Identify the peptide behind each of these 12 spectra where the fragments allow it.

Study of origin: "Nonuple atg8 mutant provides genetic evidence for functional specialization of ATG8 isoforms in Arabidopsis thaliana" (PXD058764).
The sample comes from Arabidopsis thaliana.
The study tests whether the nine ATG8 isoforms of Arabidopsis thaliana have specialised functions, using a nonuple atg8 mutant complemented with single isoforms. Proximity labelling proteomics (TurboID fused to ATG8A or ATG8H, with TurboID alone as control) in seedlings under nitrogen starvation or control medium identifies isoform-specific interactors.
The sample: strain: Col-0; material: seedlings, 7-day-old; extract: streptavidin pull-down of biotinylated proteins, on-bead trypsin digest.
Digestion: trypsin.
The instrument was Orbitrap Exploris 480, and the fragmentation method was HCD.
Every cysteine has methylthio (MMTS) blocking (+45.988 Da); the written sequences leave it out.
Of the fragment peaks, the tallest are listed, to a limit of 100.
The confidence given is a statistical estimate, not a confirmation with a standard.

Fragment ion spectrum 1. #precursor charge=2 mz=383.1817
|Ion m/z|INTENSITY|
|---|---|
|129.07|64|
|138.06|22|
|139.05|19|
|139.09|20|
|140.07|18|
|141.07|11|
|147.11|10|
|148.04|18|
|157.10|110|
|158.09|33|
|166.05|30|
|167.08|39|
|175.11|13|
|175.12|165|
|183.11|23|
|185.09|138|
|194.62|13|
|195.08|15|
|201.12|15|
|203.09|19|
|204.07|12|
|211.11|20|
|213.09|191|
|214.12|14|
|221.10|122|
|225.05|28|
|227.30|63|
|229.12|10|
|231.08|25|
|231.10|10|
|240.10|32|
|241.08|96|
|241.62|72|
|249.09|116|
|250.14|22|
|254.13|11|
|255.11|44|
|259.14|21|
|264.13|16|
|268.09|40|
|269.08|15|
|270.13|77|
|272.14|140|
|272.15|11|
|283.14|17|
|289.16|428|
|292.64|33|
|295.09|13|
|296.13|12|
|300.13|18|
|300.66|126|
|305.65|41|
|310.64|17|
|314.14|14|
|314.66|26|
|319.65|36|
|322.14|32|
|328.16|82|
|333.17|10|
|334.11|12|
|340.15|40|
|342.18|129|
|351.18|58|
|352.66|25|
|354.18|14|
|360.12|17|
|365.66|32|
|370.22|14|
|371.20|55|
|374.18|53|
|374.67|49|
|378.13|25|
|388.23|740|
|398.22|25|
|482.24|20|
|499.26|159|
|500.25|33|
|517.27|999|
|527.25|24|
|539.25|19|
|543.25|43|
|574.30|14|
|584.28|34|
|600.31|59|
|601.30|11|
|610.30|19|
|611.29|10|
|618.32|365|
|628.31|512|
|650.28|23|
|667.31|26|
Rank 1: M(+15.99)TSSAPR
Match confidence: fair
Runners-up: none found
Annotation: 517.27: y5 | 618.32: y6 | 175.12: y1 | 499.26: y5-H2O | 185.09: b2-CH4SO | 300.66: y6-H2O^2+ | 221.10: a2 | 249.09: b2 | 600.31: y6-H2O | 351.18: prec-CH4SO^2+ | 374.18: prec-H2O^2+ | 374.67: prec-NH3^2+ | 500.25: y5-NH3 | 158.09: y1-NH3 | 231.08: b2-H2O | 250.14: y5-H2O^2+ | 259.14: y5^2+

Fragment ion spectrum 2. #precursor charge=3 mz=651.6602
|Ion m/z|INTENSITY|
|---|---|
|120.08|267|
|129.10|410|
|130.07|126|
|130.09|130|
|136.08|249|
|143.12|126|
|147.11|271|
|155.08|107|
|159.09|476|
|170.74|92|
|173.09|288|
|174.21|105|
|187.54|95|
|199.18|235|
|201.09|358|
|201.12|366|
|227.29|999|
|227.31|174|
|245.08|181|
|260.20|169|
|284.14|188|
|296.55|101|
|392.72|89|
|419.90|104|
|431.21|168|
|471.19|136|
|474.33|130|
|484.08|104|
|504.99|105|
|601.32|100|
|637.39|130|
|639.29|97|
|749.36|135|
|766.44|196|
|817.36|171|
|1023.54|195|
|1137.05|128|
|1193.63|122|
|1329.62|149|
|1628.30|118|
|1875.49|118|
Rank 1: AEEPWFGIEQEYTLLK
Match confidence: firm
Runners-up: none found
Intensity explained: 47%; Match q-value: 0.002
Annotation: 159.09: immonium W | 129.10: y1-H2O | 201.09: b2 | 173.09: a2 | 147.11: y1 | 120.08: immonium F | 136.08: immonium Y | 766.44: y6 | 1023.54: y8 | 817.36: b7 | 260.20: y2 | 431.21: int. PWF | 474.33: y4 | 130.09: y1-NH3 | 637.39: y5 | 1193.63: y10

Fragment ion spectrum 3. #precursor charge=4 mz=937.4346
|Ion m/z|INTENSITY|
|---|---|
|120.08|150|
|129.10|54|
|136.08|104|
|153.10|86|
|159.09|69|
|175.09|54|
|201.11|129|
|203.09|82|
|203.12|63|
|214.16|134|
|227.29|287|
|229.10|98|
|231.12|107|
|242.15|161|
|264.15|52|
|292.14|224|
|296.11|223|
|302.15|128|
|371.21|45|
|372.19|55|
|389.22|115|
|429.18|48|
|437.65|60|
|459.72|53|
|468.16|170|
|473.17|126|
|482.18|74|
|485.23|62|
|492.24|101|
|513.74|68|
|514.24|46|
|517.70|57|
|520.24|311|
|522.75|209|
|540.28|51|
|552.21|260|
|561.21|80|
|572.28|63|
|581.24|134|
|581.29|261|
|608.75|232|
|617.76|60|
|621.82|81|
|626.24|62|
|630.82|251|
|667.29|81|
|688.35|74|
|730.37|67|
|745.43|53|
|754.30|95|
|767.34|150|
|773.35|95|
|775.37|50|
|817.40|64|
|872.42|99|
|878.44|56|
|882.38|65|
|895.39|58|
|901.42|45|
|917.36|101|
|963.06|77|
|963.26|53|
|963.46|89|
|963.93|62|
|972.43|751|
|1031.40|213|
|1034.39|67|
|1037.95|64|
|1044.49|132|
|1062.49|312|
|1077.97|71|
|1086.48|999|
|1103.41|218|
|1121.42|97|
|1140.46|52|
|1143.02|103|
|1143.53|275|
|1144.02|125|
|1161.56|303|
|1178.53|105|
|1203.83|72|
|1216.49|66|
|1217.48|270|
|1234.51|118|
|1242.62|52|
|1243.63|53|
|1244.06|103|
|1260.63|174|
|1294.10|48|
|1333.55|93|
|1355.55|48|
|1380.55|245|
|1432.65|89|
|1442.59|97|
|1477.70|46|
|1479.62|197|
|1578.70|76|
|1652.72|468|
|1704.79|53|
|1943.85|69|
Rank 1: QIFPAMETSGVVMAIPMPGHPISSQEEDSVLGDCK
Match confidence: firm
Runners-up: none found
Intensity explained: 52%; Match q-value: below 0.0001
Annotation: 1086.48: y20^2+ | 972.43: y18^2+ | 1652.72: y15 | 1062.49: b10 | 520.24: int. PMPGH | 1161.56: b11 | 292.14: int. PGH | 296.11: y2 | 1260.63: b12 | 468.16: y4 | 242.15: b2 | 120.08: immonium F | 767.34: y7 | 214.16: a2 | 581.24: y5 | 1044.49: b10-H2O | 201.11: int. PM-CO | 302.15: int. VMA | 389.22: b3 | 231.12: int. VM | 1178.53: y22^2+ | 1143.02: y21^2+ | 1244.06: y23^2+ | 229.10: int. PM | 1442.59: y13 | 203.09: int. AM | 688.35: b6 | 1943.85: y18 | 882.38: y8 | 817.40: b7 | 1037.95: y19^2+ | 203.12: int. VM-CO | 895.39: y16^2+ | 372.19: b3-NH3 | 175.09: int. AM-CO | 129.10: y1-H2O | 1243.63: b12-H2O isotope | 1140.46: y10 | 1242.62: b12-H2O | 540.28: b5-NH3 | 1355.55: y12 | 429.18: int. PAME | 901.42: b8-NH3 | 371.21: b3-H2O

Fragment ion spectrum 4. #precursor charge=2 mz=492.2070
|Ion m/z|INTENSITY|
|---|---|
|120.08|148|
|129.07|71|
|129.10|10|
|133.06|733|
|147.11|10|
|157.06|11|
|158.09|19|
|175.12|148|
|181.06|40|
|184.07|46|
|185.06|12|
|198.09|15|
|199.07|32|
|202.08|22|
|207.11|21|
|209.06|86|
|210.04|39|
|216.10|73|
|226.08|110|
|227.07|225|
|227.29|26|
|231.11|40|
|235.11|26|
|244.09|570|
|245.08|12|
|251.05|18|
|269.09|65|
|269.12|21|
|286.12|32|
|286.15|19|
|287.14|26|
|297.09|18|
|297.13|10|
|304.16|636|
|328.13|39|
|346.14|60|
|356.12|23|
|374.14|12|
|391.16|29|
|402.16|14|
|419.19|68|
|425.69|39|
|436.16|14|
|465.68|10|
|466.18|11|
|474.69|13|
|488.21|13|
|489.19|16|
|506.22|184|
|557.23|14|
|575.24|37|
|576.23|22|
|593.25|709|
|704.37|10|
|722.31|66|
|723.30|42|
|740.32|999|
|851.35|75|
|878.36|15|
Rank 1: DQFSSDER
Match confidence: firm
Runners-up: none found
Intensity explained: 74%; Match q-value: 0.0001; Protein match: Autophagy-related protein 8h (ATG8H, Q8S925)
Annotation: 740.32: y6 | 593.25: y5 | 304.16: y2 | 244.09: b2 | 227.07: b2-NH3 | 506.22: y4 | 120.08: immonium F | 175.12: y1 | 226.08: b2-H2O | 851.35: y7-NH3 | 216.10: a2 | 419.19: y3 | 722.31: y6-H2O | 723.30: y6-NH3 | 425.69: y7-H2O^2+ | 575.24: y5-H2O | 391.16: b3 | 235.11: int. FS | 287.14: y2-NH3 | 576.23: y5-NH3 | 207.11: int. FS-CO | 158.09: y1-NH3 | 286.15: y2-H2O | 489.19: y4-NH3 | 402.16: y3-NH3 | 488.21: y4-H2O | 245.08: int. DE | 374.14: b3-NH3 | 297.13: y5^2+

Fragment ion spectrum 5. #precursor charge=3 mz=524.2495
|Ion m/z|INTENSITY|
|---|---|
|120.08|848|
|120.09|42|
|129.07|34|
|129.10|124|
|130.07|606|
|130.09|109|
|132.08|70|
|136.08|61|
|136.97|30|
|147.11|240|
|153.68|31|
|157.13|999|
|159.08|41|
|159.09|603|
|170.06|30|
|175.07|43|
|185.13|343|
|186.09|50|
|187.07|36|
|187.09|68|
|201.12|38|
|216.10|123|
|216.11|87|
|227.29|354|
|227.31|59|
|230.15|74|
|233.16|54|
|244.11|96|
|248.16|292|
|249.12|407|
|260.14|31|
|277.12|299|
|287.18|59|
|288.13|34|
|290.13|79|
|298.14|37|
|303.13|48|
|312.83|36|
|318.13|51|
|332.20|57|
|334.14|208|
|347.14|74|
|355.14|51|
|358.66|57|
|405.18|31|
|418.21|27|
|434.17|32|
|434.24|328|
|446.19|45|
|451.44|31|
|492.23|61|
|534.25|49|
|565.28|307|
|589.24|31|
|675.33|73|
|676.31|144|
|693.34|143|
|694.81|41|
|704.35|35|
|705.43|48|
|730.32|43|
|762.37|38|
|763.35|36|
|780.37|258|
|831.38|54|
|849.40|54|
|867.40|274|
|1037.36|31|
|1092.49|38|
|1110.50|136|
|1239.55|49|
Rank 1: ALFEGWSSQMWTK
Match confidence: firm
Runners-up: none found
Intensity explained: 76%; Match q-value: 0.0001
Annotation: 157.13: a2 | 120.08: immonium F | 159.09: immonium W | 249.12: int. FE-CO | 185.13: b2 | 434.24: y3 | 565.28: y4 | 277.12: int. FE | 248.16: y2 | 867.40: y7 | 780.37: y6 | 147.11: y1 | 334.14: int. FEG | 676.31: y5-NH3 | 693.34: y5 | 1110.50: y9 | 129.10: y1-H2O | 216.10: int. SQ | 130.09: y1-NH3 | 244.11: int. GW | 216.11: int. GW-CO | 290.13: int. MW-CO | 347.14: int. SQM | 230.15: y2-H2O | 675.33: y5-H2O | 332.20: b3 | 849.40: y7-H2O | 318.13: int. MW | 1239.55: y10 | 303.13: int. SSQ | 446.19: int. QMW | 175.07: int. SS | 159.08: int. EG-CO | 762.37: y6-H2O | 1092.49: y9-H2O | 187.07: int. EG | 704.35: b6 | 288.13: int. WT | 434.17: int. SSQM | 260.14: int. WT-CO

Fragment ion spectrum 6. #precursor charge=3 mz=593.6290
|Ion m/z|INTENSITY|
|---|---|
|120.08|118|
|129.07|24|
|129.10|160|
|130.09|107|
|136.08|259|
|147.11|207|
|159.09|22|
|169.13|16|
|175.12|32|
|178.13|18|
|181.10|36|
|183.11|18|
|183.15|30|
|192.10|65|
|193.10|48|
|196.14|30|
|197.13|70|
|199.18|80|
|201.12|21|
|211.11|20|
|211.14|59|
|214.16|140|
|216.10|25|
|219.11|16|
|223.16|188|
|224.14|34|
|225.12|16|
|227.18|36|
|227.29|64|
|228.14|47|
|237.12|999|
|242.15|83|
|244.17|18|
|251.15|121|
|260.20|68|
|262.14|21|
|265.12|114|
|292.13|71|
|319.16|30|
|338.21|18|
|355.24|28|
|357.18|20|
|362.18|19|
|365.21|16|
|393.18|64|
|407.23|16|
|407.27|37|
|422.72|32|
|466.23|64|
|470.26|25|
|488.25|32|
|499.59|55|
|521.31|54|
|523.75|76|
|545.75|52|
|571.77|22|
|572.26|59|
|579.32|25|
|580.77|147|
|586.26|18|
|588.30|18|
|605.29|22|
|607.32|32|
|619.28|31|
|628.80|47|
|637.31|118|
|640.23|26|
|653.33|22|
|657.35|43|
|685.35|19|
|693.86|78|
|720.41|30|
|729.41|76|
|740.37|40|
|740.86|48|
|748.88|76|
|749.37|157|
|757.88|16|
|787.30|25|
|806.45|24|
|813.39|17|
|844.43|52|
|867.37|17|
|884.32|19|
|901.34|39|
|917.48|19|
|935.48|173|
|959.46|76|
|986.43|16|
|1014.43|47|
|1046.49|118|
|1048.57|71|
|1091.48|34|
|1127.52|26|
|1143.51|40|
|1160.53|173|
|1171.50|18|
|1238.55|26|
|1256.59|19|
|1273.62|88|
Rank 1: TYQLLNSDDHANFLK
Match confidence: firm
Runners-up: none found
Intensity explained: 65%; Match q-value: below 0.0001
Annotation: 237.12: a2 | 136.08: immonium Y | 147.11: y1 | 1160.53: y10 | 129.10: y1-H2O | 749.37: y13-NH3^2+ | 580.77: y10^2+ | 214.16: int. QL-CO | 1046.49: y9 | 120.08: immonium F | 637.31: y11^2+ | 265.12: b2 | 130.09: y1-NH3 | 1273.62: y11 | 242.15: int. QL | 199.18: int. LL-CO | 693.86: y12^2+ | 959.46: y8 | 523.75: y9^2+ | 729.41: y6 | 748.88: y13-H2O^2+ | 292.13: int. YQ | 260.20: y2 | 393.18: b3 | 572.26: y10-NH3^2+ | 521.31: y4 | 844.43: y7 | 228.14: int. LN | 628.80: y11-NH3^2+ | 1143.51: y10-NH3 | 407.27: y3 | 227.18: int. LL | 488.25: b4-H2O | 422.72: y7^2+ | 355.24: int. QLL | 571.77: y10-H2O^2+ | 685.35: y12-NH3^2+ | 1256.59: y11-NH3 | 365.21: y6^2+ | 757.88: y13^2+

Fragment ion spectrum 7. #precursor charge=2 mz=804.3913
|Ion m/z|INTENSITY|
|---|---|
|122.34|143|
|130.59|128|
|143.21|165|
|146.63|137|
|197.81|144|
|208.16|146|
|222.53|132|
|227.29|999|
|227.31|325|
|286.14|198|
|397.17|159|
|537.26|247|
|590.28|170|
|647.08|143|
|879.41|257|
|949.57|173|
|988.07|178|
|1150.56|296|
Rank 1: IGDTAGTIDNIIQCK
Match confidence: good
Runners-up: none found
Intensity explained: 24%; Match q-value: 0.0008
Annotation: 1150.56: y10 | 879.41: y7 | 537.26: y4 | 286.14: b3

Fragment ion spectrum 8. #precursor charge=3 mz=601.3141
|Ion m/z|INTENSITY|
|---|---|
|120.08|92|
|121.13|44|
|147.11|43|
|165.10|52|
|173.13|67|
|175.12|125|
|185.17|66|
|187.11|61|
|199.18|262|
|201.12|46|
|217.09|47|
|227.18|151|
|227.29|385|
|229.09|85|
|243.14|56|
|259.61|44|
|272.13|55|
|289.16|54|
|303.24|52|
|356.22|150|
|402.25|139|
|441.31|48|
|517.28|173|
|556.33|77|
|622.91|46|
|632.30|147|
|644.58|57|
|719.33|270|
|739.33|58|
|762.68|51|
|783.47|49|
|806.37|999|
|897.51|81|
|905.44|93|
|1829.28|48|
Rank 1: ILEISLNNVSSDDLNR
Match confidence: firm
Runners-up: none found
Intensity explained: 73%; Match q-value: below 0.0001
Annotation: 806.37: y7 | 719.33: y6 | 199.18: a2 | 517.28: y4 | 227.18: b2 | 356.22: b3 | 632.30: y5 | 402.25: y3 | 175.12: y1 | 905.44: y8 | 229.09: int. NN | 897.51: b8 | 556.33: b5 | 173.13: int. IS-CO | 187.11: int. VS | 243.14: int. LE | 272.13: y2-NH3 | 289.16: y2 | 783.47: b7 | 201.12: int. IS

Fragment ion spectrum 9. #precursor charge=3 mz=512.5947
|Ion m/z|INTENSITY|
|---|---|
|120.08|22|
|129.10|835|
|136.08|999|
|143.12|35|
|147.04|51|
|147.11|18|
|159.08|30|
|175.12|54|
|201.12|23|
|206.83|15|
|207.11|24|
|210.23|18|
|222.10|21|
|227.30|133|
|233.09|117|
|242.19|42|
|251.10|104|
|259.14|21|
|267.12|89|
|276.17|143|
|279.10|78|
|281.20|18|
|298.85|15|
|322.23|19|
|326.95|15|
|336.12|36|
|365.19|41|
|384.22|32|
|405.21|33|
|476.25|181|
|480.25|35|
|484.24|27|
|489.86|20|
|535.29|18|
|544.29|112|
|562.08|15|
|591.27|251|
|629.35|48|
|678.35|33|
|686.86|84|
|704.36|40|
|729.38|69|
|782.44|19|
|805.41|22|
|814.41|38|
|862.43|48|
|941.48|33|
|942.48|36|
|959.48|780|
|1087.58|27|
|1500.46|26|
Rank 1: YDGLKPGTLDAETR
Match confidence: firm
Runners-up: none found
Intensity explained: 66%; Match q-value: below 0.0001
Annotation: 136.08: immonium Y | 959.48: y9 | 591.27: y5 | 476.25: y4 | 276.17: y2 | 544.29: y10^2+ | 251.10: a2 | 686.86: y13^2+ | 279.10: b2 | 175.12: y1 | 862.43: y8 | 629.35: y12^2+ | 242.19: int. LK | 704.36: y6 | 814.41: b8-H2O | 336.12: b3 | 942.48: y9-H2O isotope | 480.25: y9^2+ | 941.48: y9-H2O | 405.21: y3 | 384.22: int. KPGT | 159.08: int. GT | 484.24: int. PGTLD | 1087.58: y10 | 805.41: y7 | 259.14: y2-NH3 | 535.29: y10-H2O^2+

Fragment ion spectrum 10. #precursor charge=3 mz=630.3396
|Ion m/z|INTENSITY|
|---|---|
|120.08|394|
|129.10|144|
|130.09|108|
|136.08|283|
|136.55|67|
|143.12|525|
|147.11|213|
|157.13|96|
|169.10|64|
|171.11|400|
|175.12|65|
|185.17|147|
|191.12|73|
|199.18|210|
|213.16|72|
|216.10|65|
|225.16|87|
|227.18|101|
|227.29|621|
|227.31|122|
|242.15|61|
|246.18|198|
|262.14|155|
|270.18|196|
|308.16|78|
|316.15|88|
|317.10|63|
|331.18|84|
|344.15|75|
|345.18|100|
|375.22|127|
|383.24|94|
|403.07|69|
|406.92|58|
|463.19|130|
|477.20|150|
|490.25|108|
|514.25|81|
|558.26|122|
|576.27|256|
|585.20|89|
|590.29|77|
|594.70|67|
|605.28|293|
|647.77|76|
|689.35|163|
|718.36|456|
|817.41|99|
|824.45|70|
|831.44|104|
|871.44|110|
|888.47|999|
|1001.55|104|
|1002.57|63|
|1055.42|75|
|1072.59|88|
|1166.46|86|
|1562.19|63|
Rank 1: VDTM(+15.99)IIQAIGLLDDLDK
Match confidence: good
Runners-up: none found
Intensity explained: 47%; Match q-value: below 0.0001
Annotation: 143.12: int. IG-CO | 718.36: y6 | 171.11: int. IG | 605.28: y5 | 576.27: b5 | 147.11: y1 | 199.18: int. II-CO | 689.35: b6 | 262.14: y2 | 477.20: int. DTM(+15.99)I | 129.10: y1-H2O | 463.19: b4 | 375.22: y3 | 558.26: b5-H2O | 490.25: y4 | 130.09: y1-NH3 | 831.44: y7 | 1001.55: b9 | 227.18: int. II | 817.41: b7 | 316.15: b3 | 1072.59: y10 | 344.15: int. LDD | 824.45: b8-CH4SO | 242.15: int. IQ

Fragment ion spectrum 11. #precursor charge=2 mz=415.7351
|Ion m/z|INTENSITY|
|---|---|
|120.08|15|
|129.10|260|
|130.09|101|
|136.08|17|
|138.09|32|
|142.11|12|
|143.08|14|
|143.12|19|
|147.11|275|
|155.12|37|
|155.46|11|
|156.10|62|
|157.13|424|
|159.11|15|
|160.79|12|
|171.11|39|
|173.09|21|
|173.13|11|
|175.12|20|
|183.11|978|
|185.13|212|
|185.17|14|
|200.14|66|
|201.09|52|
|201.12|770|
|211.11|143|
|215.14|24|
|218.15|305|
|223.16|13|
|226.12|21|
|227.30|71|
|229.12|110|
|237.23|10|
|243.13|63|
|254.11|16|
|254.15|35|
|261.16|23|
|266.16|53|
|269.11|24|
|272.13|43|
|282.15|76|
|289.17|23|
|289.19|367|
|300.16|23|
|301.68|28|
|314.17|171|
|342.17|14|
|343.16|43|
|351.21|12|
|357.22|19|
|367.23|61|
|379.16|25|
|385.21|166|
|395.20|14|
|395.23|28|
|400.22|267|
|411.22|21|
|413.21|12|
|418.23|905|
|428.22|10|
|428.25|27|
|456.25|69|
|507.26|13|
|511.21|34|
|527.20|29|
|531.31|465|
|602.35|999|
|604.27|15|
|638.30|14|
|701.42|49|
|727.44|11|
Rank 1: EVAIEAAK
Match confidence: firm
Runners-up: none found
Intensity explained: 78%; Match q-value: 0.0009
Annotation: 602.35: y6 | 418.23: y4 | 201.12: a2 | 531.31: y5 | 157.13: int. AI-CO | 289.19: y3 | 218.15: y2 | 147.11: y1 | 400.22: y4-H2O | 129.10: y1-H2O | 185.13: int. AI | 314.17: int. AIE | 385.21: int. AIEA | 211.11: b2-H2O | 229.12: b2 | 130.09: y1-NH3 | 282.15: b3-H2O | 200.14: y2-H2O | 243.13: int. IE | 266.16: y5^2+ | 201.09: int. EA | 701.42: y7 | 272.13: int. EAA | 171.11: int. VA | 301.68: y6^2+ | 395.23: b4-H2O | 215.14: int. IE-CO | 300.16: b3 | 173.09: int. EA-CO | 143.12: int. VA-CO | 254.11: int. EAA-H2O | 143.08: int. AA | 351.21: y7^2+

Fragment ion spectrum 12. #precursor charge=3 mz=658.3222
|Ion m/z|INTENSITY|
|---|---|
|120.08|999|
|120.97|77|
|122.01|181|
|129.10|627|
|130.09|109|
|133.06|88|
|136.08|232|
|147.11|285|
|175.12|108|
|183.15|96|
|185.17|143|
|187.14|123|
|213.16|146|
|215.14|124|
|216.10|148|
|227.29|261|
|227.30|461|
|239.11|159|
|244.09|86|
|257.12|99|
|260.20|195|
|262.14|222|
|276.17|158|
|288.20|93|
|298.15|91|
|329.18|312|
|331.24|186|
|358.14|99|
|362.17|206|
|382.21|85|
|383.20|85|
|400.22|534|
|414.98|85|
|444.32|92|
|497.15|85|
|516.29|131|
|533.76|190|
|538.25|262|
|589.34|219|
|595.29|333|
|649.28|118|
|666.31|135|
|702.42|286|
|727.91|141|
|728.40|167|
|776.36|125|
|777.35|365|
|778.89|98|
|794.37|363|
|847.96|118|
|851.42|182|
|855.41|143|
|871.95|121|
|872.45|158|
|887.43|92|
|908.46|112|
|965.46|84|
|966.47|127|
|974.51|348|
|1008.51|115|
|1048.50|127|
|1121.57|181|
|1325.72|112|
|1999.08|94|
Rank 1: KVDFVLCNTIQQFEDK
Match confidence: firm
Runners-up: none found
Intensity explained: 44%; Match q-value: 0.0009
Annotation: 120.08: immonium F | 129.10: y1-H2O | 777.35: y6-NH3 | 794.37: y6 | 329.18: int. NTI | 702.42: b6 | 147.11: y1 | 538.25: y4 | 262.14: y2 | 589.34: b5 | 362.17: int. VDF | 533.76: b9^2+ | 851.42: b7 | 666.31: y5 | 1048.50: b9-H2O | 776.36: y6-H2O | 649.28: y5-NH3 | 1008.51: y8 | 130.09: y1-NH3 | 965.46: b8